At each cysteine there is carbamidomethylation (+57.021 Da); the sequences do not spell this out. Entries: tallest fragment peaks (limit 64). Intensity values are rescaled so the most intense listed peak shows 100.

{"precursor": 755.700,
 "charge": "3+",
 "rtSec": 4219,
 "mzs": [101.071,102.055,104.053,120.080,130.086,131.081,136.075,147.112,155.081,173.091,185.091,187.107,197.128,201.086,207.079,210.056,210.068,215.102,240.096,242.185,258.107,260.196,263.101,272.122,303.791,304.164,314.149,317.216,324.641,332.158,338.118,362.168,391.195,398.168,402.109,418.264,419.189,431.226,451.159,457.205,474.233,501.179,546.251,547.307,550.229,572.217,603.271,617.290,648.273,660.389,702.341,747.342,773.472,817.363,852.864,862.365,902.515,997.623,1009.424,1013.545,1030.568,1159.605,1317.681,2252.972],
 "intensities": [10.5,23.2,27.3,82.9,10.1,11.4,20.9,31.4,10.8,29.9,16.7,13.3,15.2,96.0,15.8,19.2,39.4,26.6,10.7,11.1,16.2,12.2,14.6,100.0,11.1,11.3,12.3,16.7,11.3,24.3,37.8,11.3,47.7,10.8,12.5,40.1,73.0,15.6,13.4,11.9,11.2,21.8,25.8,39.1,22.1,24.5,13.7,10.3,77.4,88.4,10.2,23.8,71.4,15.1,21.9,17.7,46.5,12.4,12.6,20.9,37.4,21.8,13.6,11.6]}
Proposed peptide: AEAPSFVDMGTEQEILETGIK (prob. 0.99)
PTMs: none; Elemental formula: C98H157N23O36S; Theoretical neutral mass: 2264.0882 Da; Matched intensity: 61%; Backbone bonds with an ion: 16 of 20; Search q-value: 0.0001; Cleavage: one end was not made by the enzyme; Stretches of unproven order: A1-E2, P4-F6, G10-T11
Annotated peaks:
y1	147.112
y2	260.196
y3	317.216
y4	418.264
y5	547.307
y6	660.389
y7	773.472
y8	902.515
y9	1030.568
y10	1159.605
y12	1317.681
b2	201.086
b3	272.122
b6	603.271
b7	702.341
b8	817.363
y1-17	130.086
y2-18	242.185
y9-17	1013.545
a2	173.091
internal-PS	185.091
internal-VD-28	187.107
internal-VD	215.102
internal-EQ-18	240.096
internal-EQ	258.107
internal-PSF-18	314.149
internal-PSF	332.158
internal-FVD	362.168
internal-PSFV	431.226
internal-PSFVD	546.251
Q immonium	101.071
E immonium	102.055
M immonium	104.053
F immonium	120.080

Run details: Sample organism: Actinia fragacea. Sample conditions: extract: SDT buffer protein extract, trypsin digest. Proteolysis: trypsin. The measurements used Q Exactive HF as the mass spectrometer and HCD for fragmentation.